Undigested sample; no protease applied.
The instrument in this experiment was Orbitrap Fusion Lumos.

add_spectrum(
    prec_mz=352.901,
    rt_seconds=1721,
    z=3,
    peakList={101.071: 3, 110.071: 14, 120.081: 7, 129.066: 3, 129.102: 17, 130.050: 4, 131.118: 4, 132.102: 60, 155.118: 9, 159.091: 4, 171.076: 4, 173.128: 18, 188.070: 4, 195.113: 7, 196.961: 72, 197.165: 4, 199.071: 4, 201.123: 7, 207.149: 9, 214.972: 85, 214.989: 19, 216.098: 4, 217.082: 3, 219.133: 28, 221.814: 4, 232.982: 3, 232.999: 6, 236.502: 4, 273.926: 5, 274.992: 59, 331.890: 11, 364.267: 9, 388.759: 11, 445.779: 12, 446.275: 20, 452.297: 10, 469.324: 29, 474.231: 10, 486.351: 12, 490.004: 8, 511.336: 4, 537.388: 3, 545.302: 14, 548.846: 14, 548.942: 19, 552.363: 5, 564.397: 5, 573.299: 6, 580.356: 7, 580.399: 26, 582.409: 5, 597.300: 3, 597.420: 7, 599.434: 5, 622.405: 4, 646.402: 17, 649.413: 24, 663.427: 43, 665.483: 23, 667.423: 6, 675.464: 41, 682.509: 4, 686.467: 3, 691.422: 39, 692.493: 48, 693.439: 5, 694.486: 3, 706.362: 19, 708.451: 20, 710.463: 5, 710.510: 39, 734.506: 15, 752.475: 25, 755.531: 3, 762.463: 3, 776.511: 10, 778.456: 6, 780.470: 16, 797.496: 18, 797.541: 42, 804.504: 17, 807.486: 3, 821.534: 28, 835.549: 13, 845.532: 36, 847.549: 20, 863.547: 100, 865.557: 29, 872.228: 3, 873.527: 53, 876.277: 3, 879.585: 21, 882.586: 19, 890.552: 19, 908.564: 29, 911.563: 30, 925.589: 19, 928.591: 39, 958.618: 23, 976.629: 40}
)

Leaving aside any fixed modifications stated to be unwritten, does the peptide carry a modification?
No, none to report.

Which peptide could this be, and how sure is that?
KLRAKLQSL
How sure: 99%

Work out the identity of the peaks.
101.07: imm(Q) | 132.10: y1 | 201.12: y2-H2O | 219.13: y2 | 452.30: b4-NH3 | 469.32: b4 | 597.42: b5 | 692.49: b6-H2O | 797.50: y7-H2O | 821.53: b7-NH3 | 908.56: b8-NH3 | 911.56: y8-NH3 | 925.59: b8 | 928.59: y8